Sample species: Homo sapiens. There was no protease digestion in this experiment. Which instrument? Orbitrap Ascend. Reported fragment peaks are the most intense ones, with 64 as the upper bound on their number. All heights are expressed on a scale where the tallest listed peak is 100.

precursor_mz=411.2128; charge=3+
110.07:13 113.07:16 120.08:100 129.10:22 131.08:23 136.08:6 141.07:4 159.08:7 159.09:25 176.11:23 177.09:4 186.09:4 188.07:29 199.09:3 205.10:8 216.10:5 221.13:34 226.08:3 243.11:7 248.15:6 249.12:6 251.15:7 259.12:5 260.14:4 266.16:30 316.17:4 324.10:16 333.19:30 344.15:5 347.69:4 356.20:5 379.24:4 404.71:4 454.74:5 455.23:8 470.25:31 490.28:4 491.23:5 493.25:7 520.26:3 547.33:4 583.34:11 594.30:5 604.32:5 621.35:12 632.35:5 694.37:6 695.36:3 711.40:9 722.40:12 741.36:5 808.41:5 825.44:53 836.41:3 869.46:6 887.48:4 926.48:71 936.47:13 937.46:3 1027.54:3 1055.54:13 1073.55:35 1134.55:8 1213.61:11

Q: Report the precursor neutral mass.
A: It is 1230.617 Da, since (m/z − 1.00728) × 3 gives that value.

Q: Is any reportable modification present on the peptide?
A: Modifications to report: none.

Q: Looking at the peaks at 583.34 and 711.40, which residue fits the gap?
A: Subtraction gives 128.06, which matches the residue mass of glutamine (Q) (128.06).

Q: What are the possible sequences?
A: GTFTNQIHKW, very strong, 99%

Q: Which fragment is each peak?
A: 120.08: immonium F, 926.48: y7, 825.44: y6, 1073.55: y8, 221.13: internal TF-CO, 470.25: y3, 266.16: internal HK, 333.19: y2, 159.09: immonium W, 131.08: a2, 1055.54: y8-H2O, 110.07: immonium H, 583.34: y4, 711.40: y5, 205.10: y1, 455.23: y7-NH3^2, 493.25: internal NQIH, 243.11: internal NQ, 159.08: b2, 251.15: internal IH, 249.12: internal TF, 694.37: y5-NH3, 808.41: y6-NH3, 356.20: internal NQI, 216.10: internal TN, 454.74: y7-H2O^2, 491.23: internal FTNQ, 344.15: internal TNQ, 316.17: y2-NH3, 347.69: y5-NH3^2, 141.07: b2-H2O, 379.24: internal IHK, 404.71: y6-NH3^2, 1027.54: b9